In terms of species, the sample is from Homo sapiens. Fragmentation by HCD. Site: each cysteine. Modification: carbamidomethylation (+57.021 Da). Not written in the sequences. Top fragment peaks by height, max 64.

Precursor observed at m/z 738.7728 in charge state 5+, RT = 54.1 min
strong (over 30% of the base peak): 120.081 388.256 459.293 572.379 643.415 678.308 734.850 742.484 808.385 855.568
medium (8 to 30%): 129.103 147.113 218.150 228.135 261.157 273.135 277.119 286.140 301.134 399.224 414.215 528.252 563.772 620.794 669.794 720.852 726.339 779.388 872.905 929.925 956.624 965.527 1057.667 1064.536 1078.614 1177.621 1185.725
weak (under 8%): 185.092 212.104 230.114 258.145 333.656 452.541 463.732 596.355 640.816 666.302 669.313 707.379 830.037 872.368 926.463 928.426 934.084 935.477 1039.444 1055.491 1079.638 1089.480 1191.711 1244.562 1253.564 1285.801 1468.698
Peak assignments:
147.113: y1 +K
218.150: y2 +A
388.256: y4 +GL
459.293: y5 +A
572.379: y6 +L
643.415: y7 +A
742.484: y8 +V
855.568: y9 +L
956.624: y10 +T
1057.667: y11 +T
1185.725: y12 +Q
414.215: b4
666.302: b6 +HD
333.656: b6++
779.388: b7 +I
926.463: b8 +F
463.732: b8++
1055.491: b9 +E
528.252: b9++
563.772: b10++ +A
620.794: b11++ +N
678.308: b12++ +D
452.541: b12+++
1468.698: b13 +L
734.850: b13++
808.385: b14++ +F
872.905: b15++ +E
929.925: b16++ +N
129.103: y1-H2O
669.794: b12-NH3++
726.339: b13-NH3++
1244.562: b22-NH3++
212.104: int TQ-H2O
228.135: int QV
230.114: int TQ
277.119: int FE
120.081: immonium F
Interpretation: GMKPHDIFEANDLFENGNM[Oxidation]TQVQTTLVALAGLAK
Confidence in the match: 99%
Modified residues: oxidation on M19 | Elemental formula: C161H257N43O52S2 | Mass error: +1.3 ppm | Matched intensity: 78% | Protein: Calponin-3 (CNN3, Q15417) | Species: Homo sapiens | Order not fixed by the main ion series: G1-P4, H5-D6, G17-V22, G31-L32